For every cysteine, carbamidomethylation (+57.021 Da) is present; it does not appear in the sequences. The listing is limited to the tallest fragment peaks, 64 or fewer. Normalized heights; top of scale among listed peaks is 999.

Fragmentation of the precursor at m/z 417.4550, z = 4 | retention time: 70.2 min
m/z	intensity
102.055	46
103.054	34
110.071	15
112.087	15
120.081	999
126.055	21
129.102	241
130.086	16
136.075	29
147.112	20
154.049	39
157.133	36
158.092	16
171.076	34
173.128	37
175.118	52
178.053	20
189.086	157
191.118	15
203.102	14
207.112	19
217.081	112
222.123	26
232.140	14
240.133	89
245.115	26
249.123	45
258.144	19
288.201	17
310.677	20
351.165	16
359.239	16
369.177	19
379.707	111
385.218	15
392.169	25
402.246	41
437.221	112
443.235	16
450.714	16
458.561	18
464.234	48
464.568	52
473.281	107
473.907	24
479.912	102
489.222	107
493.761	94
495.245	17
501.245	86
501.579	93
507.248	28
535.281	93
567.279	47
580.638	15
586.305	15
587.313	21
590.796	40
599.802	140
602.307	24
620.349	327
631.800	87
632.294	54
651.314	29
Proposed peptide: FEKEM(ox)IDRIPCGR (prob. 0.99)
Mods: oxidation on M5; Molecular formula: C70H115N21O22S2; Calculated mass: 1665.7967 Da; Precursor error: -3.5 ppm; Intensity explained: 54%; Cleavages seen: 12 of 12; From protein: 2,4-dienoyl-CoA reductase [(3E)-enoyl-CoA-producing], mitochondrial (Decr1, Q9CQ62); Position in protein: 258-270; Protein's organism: Mus musculus; Stretches of unproven order: none
Fragment assignments:
120.081  imm F
599.802  y10-CH4SO(2+)
437.221  y7(2+)
379.707  y6(2+)
489.222  y4
493.761  y8(2+)
535.281  y9-CH4SO(2+)
240.133  internal EK-H2O
631.800  y10(2+)
175.118  y1
464.568  y11(3+) iso1
464.234  y11(3+)
567.279  y9(2+)
102.055  imm E
249.123  a2
507.248  y12(3+)
245.115  y4(2+)
392.169  y3
602.307  y5
258.144  internal EK
158.092  y1-NH3
112.087  imm R-NH3
385.218  internal IDR
232.140  y2

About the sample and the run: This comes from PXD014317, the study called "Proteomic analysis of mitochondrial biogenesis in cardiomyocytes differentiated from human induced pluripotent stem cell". The study's record names Homo sapiens and Mus musculus. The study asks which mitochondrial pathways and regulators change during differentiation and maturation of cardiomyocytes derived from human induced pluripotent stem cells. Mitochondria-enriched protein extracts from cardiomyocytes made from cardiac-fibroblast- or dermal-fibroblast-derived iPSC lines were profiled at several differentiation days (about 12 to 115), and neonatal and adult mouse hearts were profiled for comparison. Conditions of this sample: material: heart; time: adult (90 days); extract: mitochondria-enriched protein extract. Enzymatic digestion was performed using trypsin. The measurements were made on Q Exactive.